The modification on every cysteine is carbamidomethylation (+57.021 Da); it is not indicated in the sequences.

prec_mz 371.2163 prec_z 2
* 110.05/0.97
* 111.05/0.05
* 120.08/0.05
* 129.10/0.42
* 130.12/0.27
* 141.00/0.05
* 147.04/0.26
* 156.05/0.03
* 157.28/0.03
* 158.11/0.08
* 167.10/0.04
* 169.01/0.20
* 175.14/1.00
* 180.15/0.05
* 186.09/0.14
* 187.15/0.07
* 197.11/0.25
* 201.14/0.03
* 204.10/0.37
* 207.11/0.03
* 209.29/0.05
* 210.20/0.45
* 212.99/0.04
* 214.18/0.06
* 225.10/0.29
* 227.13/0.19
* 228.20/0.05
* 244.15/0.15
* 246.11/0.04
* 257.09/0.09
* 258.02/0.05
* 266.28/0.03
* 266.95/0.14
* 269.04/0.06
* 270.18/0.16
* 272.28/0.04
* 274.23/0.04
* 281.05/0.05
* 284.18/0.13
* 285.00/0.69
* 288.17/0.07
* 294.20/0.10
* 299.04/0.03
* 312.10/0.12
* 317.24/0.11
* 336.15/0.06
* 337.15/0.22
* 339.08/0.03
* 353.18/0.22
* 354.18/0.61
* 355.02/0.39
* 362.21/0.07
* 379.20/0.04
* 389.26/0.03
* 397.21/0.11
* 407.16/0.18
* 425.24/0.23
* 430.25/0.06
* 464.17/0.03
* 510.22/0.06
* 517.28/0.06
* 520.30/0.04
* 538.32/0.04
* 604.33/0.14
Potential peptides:
1. HSSLLGK - 99%
Calculated mass: 740.4181 Da | Precursor error: -0.1 ppm | Intensity explained: 29% | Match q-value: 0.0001 | Residues whose order the peaks leave open: none
Peak annotations:
129.10 → y1-18
204.10 → y2
225.10 → b2
147.04 → y1
197.11 → a2
425.24 → b4
407.16 → b4-18
604.33 → y6
186.09 → y2-18
284.18 → a3
312.10 → b3
397.21 → a4
317.24 → y3
517.28 → y5
430.25 → y4
520.30 → b5-18
538.32 → b5
207.11 → b2-18

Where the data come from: The sample originates from Salmonella phage SPN3US. Experimental condition: material: cells; medium: M9CA medium with glucose. Digestion: trypsin. Measured on Orbitrap Fusion Lumos. Fragment m/z values are accurate only to about 0.5.